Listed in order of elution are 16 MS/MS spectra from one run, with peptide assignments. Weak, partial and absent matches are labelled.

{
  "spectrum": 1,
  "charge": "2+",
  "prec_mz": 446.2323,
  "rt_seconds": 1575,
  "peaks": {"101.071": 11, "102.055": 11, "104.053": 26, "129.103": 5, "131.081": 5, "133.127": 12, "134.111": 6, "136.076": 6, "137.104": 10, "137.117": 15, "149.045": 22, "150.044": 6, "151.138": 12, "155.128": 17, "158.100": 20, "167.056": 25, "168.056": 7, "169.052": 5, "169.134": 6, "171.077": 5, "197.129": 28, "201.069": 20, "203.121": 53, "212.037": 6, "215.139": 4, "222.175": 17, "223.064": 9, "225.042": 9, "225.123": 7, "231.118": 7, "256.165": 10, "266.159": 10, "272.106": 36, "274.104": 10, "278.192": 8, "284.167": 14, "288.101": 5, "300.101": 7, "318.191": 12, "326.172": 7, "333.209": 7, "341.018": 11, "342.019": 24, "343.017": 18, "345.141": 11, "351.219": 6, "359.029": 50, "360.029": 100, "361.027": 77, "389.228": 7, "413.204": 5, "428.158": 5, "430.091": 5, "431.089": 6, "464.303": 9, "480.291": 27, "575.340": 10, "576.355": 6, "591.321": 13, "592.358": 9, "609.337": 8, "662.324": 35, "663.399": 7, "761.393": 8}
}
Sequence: C[+125.0477]AQIEAK[+4.0251] (90%)
Protein match: Nucleosome assembly protein 1-like 1 (NAP1L1, P55209)
Ion assignments:
imm(Q): 101.071
imm(E): 102.055
y1-18: 133.127
y1-17: 134.111
y1: 151.138
a1: 201.069
y2: 222.175
a2: 272.106
b2: 300.101
y3-18: 333.209
y3: 351.219
b3: 428.158
y4: 464.303
y5-17: 575.340
y5: 592.358
y6: 663.399

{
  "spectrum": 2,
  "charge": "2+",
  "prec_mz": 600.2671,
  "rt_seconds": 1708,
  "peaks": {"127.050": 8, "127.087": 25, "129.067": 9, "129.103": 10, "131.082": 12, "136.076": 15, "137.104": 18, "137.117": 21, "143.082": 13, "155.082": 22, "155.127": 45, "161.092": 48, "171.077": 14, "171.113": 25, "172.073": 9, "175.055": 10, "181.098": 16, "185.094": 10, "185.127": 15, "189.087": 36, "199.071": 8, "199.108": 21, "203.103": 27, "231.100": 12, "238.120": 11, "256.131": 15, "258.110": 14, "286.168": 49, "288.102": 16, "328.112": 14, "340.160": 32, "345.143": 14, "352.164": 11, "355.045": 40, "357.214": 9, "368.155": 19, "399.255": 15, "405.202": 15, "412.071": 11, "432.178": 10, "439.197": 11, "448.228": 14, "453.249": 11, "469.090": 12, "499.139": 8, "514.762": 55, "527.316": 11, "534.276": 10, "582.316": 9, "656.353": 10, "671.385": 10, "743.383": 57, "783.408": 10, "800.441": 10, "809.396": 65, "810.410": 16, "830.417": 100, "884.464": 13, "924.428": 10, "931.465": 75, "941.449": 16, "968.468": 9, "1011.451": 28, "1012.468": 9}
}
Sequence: TSSDPTC[+125.0477]VEK[+8.0142] (40%)
Ion assignments:
y1-18: 137.117
y1: 155.127
a2: 161.092
b2-18: 171.077
b2: 189.087
b3-18: 258.110
y6^2: 405.202
y6: 809.396
y7: 924.428
y8: 1011.451

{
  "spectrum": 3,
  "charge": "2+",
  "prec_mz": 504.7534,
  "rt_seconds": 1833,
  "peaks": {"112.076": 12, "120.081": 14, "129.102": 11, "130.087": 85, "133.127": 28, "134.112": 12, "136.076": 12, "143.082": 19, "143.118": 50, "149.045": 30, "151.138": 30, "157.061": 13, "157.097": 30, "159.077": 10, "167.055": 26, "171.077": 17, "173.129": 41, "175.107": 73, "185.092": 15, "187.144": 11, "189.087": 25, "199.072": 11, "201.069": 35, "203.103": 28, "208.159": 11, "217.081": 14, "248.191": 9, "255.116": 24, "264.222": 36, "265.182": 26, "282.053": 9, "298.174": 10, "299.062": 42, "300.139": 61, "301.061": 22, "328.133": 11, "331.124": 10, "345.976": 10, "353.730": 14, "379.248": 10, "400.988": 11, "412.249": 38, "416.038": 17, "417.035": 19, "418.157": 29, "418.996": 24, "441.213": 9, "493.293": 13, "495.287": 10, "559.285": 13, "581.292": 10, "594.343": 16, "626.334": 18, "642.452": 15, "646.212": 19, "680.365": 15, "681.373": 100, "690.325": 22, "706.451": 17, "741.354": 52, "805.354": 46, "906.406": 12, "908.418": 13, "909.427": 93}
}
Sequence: VC[+125.0477]STNDLK[+4.0251] (90%)
Protein match: Poly [ADP-ribose] polymerase 1 (PARP1, P09874)
Ion assignments:
y1-18: 133.127
y1-17: 134.112
y1: 151.138
y2: 264.222
a2: 300.139
b2: 328.133
int. TND: 331.124
y3: 379.248
int. STND: 418.157
y4: 493.293
y5: 594.343
y6: 681.373
y7: 909.427

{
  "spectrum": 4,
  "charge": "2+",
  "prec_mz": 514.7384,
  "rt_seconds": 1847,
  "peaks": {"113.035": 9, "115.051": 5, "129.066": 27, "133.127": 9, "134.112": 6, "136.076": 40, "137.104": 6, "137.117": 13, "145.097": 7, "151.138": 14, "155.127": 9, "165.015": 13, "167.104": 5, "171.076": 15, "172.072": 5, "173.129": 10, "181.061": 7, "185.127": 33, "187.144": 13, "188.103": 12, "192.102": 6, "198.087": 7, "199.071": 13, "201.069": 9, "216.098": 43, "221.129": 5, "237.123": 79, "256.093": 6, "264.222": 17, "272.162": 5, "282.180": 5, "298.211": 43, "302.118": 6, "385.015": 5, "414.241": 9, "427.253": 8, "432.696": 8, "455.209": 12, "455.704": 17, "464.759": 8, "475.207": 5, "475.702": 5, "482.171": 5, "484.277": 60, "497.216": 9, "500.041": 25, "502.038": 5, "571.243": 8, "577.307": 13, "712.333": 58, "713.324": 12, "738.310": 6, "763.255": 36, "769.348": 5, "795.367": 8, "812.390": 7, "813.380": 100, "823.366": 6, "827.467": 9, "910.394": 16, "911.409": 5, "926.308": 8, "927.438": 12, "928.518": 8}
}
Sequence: TNTC[+125.0477]GELR[+10.0083] (90%)
Protein match: Aspartate--tRNA ligase, mitochondrial (DARS2, Q6PI48)
Ion assignments:
y1: 185.127
a2: 188.103
b2-18: 198.087
b2-17: 199.071
b2: 216.098
y2: 298.211
y3: 427.253
y7-18^2: 455.209
y7-17^2: 455.704
y4: 484.277
y5: 712.333
y6-18: 795.367
y6: 813.380
y7-17: 910.394

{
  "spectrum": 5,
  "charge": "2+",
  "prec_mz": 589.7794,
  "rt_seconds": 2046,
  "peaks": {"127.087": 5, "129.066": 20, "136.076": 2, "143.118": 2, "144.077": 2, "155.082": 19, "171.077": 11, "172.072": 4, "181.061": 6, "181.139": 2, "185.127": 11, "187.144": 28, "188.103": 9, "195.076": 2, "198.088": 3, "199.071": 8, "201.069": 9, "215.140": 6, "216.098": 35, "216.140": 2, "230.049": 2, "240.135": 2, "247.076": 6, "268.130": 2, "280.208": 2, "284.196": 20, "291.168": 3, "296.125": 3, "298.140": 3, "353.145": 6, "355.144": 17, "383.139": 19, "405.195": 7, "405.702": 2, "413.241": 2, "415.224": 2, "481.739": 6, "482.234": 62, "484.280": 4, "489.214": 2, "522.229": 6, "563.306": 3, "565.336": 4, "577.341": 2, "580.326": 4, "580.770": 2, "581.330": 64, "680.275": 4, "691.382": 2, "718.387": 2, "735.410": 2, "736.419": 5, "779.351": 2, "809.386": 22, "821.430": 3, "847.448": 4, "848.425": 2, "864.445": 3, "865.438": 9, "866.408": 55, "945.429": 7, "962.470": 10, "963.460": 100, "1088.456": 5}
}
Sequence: TNPGC[+125.0477]PAEVR[+10.0083] (90%)
Protein match: RNA polymerase-associated protein CTR9 homolog (CTR9, Q6PD62)
Ion assignments:
int. PG-28: 127.087
int. PG: 155.082
y1: 185.127
a2: 188.103
b2-18: 198.088
b2-17: 199.071
b2: 216.098
y2: 284.196
y5^2: 291.168
b3-17: 296.125
int. PAE: 298.140
b4-17: 353.145
int. PGC[+125.0477]: 383.139
y6^2: 405.195
y3: 413.241
y8^2: 482.234
y4: 484.280
prec-18^2: 580.770
y5: 581.330
int. PGC[+125.0477]PAE: 680.275
y6: 809.386
y7: 866.408
y8: 963.460

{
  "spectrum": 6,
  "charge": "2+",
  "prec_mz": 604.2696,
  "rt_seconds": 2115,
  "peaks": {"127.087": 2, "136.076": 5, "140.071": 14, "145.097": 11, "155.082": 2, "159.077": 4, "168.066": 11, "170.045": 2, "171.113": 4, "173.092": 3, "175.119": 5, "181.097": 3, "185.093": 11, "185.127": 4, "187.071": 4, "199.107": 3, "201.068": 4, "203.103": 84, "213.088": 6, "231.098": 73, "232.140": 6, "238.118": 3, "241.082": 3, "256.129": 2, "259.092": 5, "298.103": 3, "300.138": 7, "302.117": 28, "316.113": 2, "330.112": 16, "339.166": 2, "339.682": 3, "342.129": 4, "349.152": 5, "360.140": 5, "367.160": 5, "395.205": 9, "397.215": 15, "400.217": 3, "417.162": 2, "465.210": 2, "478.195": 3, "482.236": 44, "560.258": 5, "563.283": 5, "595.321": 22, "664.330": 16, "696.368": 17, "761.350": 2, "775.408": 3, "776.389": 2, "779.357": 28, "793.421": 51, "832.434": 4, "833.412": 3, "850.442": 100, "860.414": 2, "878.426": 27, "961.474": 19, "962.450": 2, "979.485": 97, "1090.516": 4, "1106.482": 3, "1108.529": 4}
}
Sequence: TC[+125.0477]VDTYTNR[+10.0083] (90%)
Protein match: Dual E2 ubiquitin-conjugating enzyme/E3 ubiquitin-protein ligase BIRC6 (BIRC6, Q9NR09)
Ion assignments:
imm(Y): 136.076
y1: 185.127
a2: 302.117
b2: 330.112
y3: 400.217
y4: 563.283
y5: 664.330
y6-18: 761.350
y6: 779.357
y7-18: 860.414
y7: 878.426
y8: 1106.482

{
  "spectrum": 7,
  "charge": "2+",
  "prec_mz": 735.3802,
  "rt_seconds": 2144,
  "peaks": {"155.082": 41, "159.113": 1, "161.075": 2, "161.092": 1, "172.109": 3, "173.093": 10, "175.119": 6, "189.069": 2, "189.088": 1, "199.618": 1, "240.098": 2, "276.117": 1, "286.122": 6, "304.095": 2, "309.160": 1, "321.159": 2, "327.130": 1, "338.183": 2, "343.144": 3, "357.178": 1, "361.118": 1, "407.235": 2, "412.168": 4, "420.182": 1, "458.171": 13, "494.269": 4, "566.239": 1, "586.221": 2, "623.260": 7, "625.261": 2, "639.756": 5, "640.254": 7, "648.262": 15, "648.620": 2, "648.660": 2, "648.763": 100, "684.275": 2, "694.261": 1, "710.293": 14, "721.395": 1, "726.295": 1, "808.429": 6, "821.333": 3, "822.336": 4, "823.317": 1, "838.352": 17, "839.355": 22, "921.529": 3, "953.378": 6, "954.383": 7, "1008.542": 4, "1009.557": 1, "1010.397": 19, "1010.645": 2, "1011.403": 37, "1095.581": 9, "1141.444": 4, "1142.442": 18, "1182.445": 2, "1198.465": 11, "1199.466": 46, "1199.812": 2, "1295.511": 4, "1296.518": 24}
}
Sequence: TSSVSSISQVSPER(+6.02) (75%)
Ion assignments:
a2: 161.092
b2: 189.088
b3: 276.117
b4-18: 357.178
y3: 407.235
y4: 494.269
y6: 721.395
y7: 808.429
y9: 1008.542
y10: 1095.581

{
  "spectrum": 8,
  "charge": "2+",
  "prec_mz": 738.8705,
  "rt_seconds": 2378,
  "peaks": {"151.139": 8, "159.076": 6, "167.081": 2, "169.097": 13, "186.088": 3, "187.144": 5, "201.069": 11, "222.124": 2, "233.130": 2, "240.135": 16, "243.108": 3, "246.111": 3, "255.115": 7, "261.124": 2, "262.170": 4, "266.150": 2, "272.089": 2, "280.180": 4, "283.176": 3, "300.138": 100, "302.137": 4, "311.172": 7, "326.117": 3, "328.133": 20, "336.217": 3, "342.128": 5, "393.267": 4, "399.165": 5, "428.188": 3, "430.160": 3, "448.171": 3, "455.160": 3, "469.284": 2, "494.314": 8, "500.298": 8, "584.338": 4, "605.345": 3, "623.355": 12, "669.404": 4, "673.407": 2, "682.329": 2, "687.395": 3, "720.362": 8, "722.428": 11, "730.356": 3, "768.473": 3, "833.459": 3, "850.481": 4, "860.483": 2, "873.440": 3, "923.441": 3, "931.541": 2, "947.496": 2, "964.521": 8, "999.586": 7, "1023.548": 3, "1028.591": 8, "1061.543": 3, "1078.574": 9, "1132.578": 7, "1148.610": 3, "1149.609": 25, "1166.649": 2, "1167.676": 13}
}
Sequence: C[+125.0477]VANNQVETLEK[+4.0251] (90%)
Protein match: Leucine-rich PPR motif-containing protein, mitochondrial (LRPPRC, P42704)
Ion assignments:
y1: 151.139
int. AN: 186.088
a1: 201.069
int. NQ: 243.108
y2-18: 262.170
y2: 280.180
a2: 300.138
b2: 328.133
y3: 393.267
b3: 399.165
int. ANNQ: 428.188
y4: 494.314
y5-18: 605.345
y5: 623.355
y6: 722.428
prec-17^2: 730.356
y7-17: 833.459
y7: 850.481
y8-17: 947.496
y8: 964.521
y9-17: 1061.543
y9: 1078.574
y10-17: 1132.578
y10: 1149.609

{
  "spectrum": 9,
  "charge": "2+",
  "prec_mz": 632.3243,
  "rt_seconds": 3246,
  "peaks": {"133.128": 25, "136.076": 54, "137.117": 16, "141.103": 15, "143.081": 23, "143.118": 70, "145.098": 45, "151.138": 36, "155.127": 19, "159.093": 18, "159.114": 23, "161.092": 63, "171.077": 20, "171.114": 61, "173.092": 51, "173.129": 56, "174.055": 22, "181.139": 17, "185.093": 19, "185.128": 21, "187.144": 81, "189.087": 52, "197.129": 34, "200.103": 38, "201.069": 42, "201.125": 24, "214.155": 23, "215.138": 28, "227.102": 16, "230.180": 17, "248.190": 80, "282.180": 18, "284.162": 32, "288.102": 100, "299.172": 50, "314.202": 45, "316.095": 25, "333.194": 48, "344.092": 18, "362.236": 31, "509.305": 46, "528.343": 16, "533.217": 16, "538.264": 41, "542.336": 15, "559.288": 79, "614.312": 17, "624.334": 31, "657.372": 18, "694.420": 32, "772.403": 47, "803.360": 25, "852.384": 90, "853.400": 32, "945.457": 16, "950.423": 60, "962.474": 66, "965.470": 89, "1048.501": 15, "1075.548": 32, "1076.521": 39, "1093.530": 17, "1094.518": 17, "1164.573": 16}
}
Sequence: VAQLC[+125.0477]DFNPK[+4.0251] (90%)
Protein match: Clathrin light chain B (CLTB, P09497)
Ion assignments:
y1-18: 133.128
a2: 143.118
y1: 151.138
b2: 171.114
y2-18: 230.180
y2: 248.190
b3: 299.172
y3: 362.236
y4: 509.305
y8-18^2: 538.264
y5: 624.334
y6: 852.384
y7: 965.470
y8-17: 1076.521
y8: 1093.530
y9: 1164.573

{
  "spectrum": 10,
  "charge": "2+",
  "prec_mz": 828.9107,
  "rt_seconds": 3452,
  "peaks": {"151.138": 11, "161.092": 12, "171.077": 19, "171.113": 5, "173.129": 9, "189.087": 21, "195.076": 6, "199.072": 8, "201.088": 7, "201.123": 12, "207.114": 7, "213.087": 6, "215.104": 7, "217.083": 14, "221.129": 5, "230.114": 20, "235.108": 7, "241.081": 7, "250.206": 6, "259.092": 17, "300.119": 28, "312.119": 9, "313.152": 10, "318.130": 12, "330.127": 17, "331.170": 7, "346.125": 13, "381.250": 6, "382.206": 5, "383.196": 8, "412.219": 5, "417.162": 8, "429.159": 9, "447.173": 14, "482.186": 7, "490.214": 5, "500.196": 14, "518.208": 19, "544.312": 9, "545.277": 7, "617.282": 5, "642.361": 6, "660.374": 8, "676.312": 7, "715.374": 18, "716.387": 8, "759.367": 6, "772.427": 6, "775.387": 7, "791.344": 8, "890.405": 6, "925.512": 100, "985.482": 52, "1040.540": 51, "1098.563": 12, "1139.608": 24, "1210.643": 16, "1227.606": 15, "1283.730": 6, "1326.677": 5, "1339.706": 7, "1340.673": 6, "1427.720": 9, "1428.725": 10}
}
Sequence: TSEEAVDPLGNYMVK(+4.03) (99%)
Modifications: a SILAC label on K15
Formula: C71H109[2H]4N17O26S
Protein match: Sperm-associated antigen 5 (SPAG5, Q96R06)
Ion assignments:
y1: 151.138
a2: 161.092
b2-18: 171.077
int. AV: 171.113
b2: 189.087
int. SE-18: 199.072
int. EA: 201.088
int. DP: 213.087
int. VD: 215.104
int. SE: 217.083
int. EE-18: 241.081
y2: 250.206
int. EE: 259.092
b3-18: 300.119
b3: 318.130
int. SEE: 346.125
y3: 381.250
int. PLGN: 382.206
int. AVDP: 383.196
int. SEEA: 417.162
b4-18: 429.159
b4: 447.173
a5: 490.214
b5-18: 500.196
b5: 518.208
y4: 544.312
int. PLGNY: 545.277
b6: 617.282
int. PLGNYM: 676.312
y6: 715.374
y8: 925.512
y9: 1040.540
y10: 1139.608
y11: 1210.643

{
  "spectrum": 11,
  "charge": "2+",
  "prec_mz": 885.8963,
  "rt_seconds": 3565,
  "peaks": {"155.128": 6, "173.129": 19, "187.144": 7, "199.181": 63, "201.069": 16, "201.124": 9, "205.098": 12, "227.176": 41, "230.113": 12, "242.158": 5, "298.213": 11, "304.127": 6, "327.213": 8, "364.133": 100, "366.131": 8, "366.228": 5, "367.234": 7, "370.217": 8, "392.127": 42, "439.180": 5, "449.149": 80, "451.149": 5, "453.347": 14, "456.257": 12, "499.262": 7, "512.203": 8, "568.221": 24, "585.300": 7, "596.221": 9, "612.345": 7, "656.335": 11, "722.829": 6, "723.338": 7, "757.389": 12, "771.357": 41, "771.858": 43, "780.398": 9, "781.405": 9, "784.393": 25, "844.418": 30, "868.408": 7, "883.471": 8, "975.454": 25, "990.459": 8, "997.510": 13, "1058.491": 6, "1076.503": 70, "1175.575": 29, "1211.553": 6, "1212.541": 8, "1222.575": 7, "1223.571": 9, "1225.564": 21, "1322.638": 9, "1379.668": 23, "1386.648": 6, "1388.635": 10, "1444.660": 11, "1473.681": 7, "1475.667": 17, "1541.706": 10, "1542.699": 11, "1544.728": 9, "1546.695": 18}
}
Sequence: C[+125.0477]YGFVTMSTAEEATK[+8.0142] (90%)
Protein match: Scaffold attachment factor B1 (SAFB, Q15424)
Ion assignments:
y1: 155.128
int. VT-28: 173.129
a1: 201.069
int. VT: 201.124
int. GF: 205.098
y3: 327.213
a2: 364.133
b2: 392.127
b3: 449.149
y4: 456.257
a4: 568.221
y5: 585.300
b4: 596.221
y6: 656.335
y7: 757.389
y14^2: 771.858
y8: 844.418
y9: 975.454
y10-18: 1058.491
y10: 1076.503
y11: 1175.575
y12: 1322.638
y13: 1379.668
y14: 1542.699

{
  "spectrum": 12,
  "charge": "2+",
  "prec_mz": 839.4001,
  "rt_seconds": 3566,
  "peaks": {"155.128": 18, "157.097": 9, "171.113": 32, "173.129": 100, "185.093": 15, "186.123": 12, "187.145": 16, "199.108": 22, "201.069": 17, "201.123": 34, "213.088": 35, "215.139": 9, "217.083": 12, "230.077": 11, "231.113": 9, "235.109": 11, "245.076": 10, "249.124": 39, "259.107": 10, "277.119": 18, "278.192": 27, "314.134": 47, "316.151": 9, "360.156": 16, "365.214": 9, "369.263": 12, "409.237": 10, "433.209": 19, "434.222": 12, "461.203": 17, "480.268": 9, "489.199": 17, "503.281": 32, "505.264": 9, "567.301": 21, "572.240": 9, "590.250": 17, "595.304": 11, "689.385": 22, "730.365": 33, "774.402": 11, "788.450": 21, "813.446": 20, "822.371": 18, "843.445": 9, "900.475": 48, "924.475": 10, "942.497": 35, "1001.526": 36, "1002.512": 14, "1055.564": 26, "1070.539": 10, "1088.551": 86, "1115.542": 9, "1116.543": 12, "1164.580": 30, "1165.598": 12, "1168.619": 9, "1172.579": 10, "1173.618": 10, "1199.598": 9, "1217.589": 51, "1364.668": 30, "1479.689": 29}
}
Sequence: TPDFESTGLYSAMPR(+6.02) (99%)
Modifications: a heavy SILAC label on R15
Formula: C67[13C]6H110N18O25S
Protein match: Glycine amidinotransferase, mitochondrial (GATM, P50440)
Ion assignments:
a2: 171.113
int. PD-28: 185.093
b2: 199.108
int. PD: 213.088
int. ES: 217.083
int. FE-28: 249.124
int. FE-18: 259.107
int. FE: 277.119
y2: 278.192
b3: 314.134
int. PDF: 360.156
y3: 409.237
a4: 433.209
b4: 461.203
y4: 480.268
int. PDFE: 489.199
y5: 567.301
b5-18: 572.240
b5: 590.250
y6: 730.365
y7: 843.445
y8: 900.475
y9: 1001.526
y10-18: 1070.539
y10: 1088.551
y11-18: 1199.598
y11: 1217.589
y12: 1364.668
y13: 1479.689

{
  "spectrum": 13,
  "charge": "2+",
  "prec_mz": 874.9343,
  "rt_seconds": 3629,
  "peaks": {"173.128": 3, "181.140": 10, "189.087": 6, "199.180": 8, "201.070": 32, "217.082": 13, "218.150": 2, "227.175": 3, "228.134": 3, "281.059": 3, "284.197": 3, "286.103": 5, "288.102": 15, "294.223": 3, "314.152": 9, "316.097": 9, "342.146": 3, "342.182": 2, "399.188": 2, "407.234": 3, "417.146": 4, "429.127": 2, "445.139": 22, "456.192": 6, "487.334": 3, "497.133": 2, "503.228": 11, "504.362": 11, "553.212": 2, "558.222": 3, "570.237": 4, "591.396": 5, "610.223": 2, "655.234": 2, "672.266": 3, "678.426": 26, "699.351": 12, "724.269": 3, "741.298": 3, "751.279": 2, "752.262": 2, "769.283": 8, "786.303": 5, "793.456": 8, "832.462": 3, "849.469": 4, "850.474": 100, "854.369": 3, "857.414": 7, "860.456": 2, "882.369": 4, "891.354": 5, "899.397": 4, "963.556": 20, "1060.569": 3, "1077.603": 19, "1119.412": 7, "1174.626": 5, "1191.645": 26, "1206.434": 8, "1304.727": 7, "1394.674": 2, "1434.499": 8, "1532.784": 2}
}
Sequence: SEC[+125.0477]LNNIGDSSPLIR[+6.0201] (90%)
Protein match: Transportin-1 (TNPO1, Q92973)
Ion assignments:
y1: 181.140
a2: 189.087
int. LI-28: 199.180
b2: 217.082
int. LI: 227.175
int. LN: 228.134
y2: 294.223
int. C[+125.0477]L-28: 314.152
int. C[+125.0477]L: 342.146
a3: 417.146
b3: 445.139
int. C[+125.0477]LN: 456.192
y4-17: 487.334
y4: 504.362
b4: 558.222
int. C[+125.0477]LNN: 570.237
y5: 591.396
b5-17: 655.234
b5: 672.266
y6: 678.426
b6-17: 769.283
b6: 786.303
y7: 793.456
y8-18: 832.462
y8: 850.474
b7-17: 882.369
b7: 899.397
y9: 963.556
y10-17: 1060.569
y10: 1077.603
y11-17: 1174.626
y11: 1191.645
y12: 1304.727
y13: 1532.784

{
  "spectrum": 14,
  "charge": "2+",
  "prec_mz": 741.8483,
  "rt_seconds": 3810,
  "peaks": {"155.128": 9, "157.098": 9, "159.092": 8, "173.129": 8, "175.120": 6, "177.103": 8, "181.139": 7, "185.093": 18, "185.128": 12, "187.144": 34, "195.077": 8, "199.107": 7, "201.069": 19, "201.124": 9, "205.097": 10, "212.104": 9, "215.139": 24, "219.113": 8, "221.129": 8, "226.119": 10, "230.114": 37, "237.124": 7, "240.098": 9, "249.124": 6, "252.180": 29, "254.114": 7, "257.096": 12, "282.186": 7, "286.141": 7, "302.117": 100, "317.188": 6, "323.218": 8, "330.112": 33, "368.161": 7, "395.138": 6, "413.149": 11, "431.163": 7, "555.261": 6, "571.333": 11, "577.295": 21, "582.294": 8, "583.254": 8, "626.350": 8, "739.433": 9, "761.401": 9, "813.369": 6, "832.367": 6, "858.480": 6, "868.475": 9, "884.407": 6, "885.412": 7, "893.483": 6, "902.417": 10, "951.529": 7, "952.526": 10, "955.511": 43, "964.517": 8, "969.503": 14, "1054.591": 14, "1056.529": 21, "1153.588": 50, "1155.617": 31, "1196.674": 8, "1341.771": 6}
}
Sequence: TC[+125.0477]PSC[+125.0477]GITFAPK[+8.0142] (85%)
Protein match: Adenylate cyclase type 9 (ADCY9, O60503)
Ion assignments:
y1: 155.128
y2: 252.180
a2: 302.117
y3: 323.218
b2: 330.112
int. C[+125.0477]PS-18: 395.138
int. C[+125.0477]PS: 413.149
y5: 571.333
y10^2: 577.295
int. PSC[+125.0477]GI: 583.254
y8: 969.503
y9: 1056.529
y10: 1153.588

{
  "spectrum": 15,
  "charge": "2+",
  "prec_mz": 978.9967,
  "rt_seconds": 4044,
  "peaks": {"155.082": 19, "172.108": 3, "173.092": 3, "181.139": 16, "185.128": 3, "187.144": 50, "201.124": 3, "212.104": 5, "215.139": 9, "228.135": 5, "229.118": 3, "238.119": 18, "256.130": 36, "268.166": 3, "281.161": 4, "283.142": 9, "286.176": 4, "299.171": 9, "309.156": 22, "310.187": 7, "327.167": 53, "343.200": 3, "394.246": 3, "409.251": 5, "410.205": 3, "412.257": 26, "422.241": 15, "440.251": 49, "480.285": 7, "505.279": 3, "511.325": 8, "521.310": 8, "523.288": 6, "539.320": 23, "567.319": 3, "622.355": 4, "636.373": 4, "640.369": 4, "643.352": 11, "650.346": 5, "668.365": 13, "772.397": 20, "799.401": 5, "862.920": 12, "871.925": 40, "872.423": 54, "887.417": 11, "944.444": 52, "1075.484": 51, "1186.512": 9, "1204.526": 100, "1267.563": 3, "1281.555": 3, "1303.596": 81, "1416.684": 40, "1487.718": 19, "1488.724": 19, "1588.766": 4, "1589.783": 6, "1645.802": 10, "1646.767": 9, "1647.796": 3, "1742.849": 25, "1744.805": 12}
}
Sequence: TIPGTALVEMGDEYAVER(+6.02) (90%)
Modifications: a heavy SILAC label on R18
Formula: C78[13C]6H135N21O30S
Protein match: Heterogeneous nuclear ribonucleoprotein L-like (HNRNPLL, Q8WVV9)
Ion assignments:
int. PG: 155.082
int. TA: 173.092
y1: 181.139
int. AL: 185.128
a2: 187.144
int. VE-28: 201.124
b2: 215.139
int. VE: 229.118
int. PGT-18: 238.119
int. PGT: 256.130
int. IPG: 268.166
int. TAL: 286.176
int. PGTA: 327.167
int. GTAL: 343.200
y3: 409.251
int. PGTAL: 440.251
y4: 480.285
b6-18: 523.288
int. PGTALV: 539.320
b7-18: 636.373
y5: 643.352
y6: 772.397
y16-18^2: 862.920
y16^2: 871.925
y16^2 M+1: 872.423
y7: 887.417
y8: 944.444
y9: 1075.484
y10-18: 1186.512
y10: 1204.526
y11: 1303.596
y12: 1416.684
y13: 1487.718
y13 M+1: 1488.724
y14: 1588.766
b16: 1647.796
y16: 1742.849

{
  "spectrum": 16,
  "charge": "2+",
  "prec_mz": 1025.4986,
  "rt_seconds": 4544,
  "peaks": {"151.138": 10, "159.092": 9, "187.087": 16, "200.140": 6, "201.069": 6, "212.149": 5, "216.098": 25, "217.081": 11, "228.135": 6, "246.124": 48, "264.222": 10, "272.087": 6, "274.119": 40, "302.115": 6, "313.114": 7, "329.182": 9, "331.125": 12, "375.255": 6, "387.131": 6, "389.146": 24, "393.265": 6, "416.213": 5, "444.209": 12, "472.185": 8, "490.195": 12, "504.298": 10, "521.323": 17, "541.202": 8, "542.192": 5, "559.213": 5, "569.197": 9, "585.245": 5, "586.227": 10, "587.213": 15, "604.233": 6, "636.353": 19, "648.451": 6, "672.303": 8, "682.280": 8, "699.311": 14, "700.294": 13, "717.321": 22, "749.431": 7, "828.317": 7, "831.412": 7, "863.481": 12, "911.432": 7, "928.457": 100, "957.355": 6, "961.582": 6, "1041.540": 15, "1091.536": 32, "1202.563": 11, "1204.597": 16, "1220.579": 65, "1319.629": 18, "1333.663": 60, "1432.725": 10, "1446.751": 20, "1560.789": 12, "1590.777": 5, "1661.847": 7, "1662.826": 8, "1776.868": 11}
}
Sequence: SWDTNLIEC[+125.0477]NLDQELK[+4.0251] (90%)
Protein match: Microtubule-associated protein 1B (MAP1B, P46821)
Ion assignments:
y1: 151.138
imm(W): 159.092
int. NL-28: 200.140
int. TN: 216.098
int. DT: 217.081
int. NL: 228.135
a2: 246.124
y2: 264.222
b2: 274.119
int. WD: 302.115
int. DTN-18: 313.114
int. TNL: 329.182
int. DTN: 331.125
y3-18: 375.255
b3: 389.146
y3: 393.265
int. DTNL: 444.209
b4-18: 472.185
b4: 490.195
y4-17: 504.298
y4: 521.323
b5-18: 586.227
b5-17: 587.213
b5: 604.233
y5: 636.353
b6-18: 699.311
b6-17: 700.294
b6: 717.321
y6: 749.431
y7: 863.481
y8: 1091.536
y9-18: 1202.563
y9: 1220.579
y10: 1333.663
y11: 1446.751
y12: 1560.789
y13: 1661.847
y14: 1776.868

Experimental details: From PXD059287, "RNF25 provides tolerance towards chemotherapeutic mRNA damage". Species of origin: Homo sapiens. The sample: strain: HAP1; material: cells; dose: 5 µM; time: 4 hours; extract: diGly (ubiquitin remnant) peptide enrichment. The protease used was trypsin. The peptide ions were fragmented by HCD; the mass spectrometer was Q Exactive Plus.